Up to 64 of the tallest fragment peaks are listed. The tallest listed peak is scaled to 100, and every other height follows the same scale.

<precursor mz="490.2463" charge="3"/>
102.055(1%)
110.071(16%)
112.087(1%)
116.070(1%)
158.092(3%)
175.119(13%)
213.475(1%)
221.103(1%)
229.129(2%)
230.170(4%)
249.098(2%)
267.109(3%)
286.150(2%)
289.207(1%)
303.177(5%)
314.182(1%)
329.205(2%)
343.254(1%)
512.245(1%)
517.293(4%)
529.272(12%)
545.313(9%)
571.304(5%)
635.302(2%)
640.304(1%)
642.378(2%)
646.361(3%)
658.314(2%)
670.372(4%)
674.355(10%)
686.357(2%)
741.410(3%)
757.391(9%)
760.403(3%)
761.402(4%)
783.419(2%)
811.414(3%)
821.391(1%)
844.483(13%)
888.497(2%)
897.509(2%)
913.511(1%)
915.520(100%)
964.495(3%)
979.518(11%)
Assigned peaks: 175.119 = y1 +R | 303.177 = y2 +Q | 529.272 = y4 +PE | 658.314 = y5 +E | 343.254 = b1 +[+229.1629]-L | 545.313 = b3 +SD | 674.355 = b4 +E | 811.414 = b5 +H | 158.092 = y1-NH3 | 286.150 = y2-NH3 | 512.245 = y4-NH3 | 640.304 = y5-H2O | 646.361 = a4 | 783.419 = a5 | 102.055 = imm E | 110.071 = imm H | 112.087 = imm R-NH3 | 230.170 = whole tag
Best match: [+229.1629]-LSDEHEPEQR (99%)
Modified residues: a TMT 6/10/11-plex tag on the N-terminus; Monoisotopic mass: 1467.7157 Da; Precursor error: +0.9 ppm; Cleavages seen: 7 of 9; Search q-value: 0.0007; Source protein: Lariat debranching enzyme (DBR1, Q9UK59); Protein positions: 513-522; Protein's organism: Homo sapiens; Residues the ladder does not order: S2-D3, P7-E8

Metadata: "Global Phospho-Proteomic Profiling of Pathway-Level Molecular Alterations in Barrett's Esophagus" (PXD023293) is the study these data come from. The specimen is from Homo sapiens. Protein digestion was performed with trypsin. The mass spectrometer used for acquisition was Q Exactive HF-X. Note that fragments of known charge are reported as if singly charged.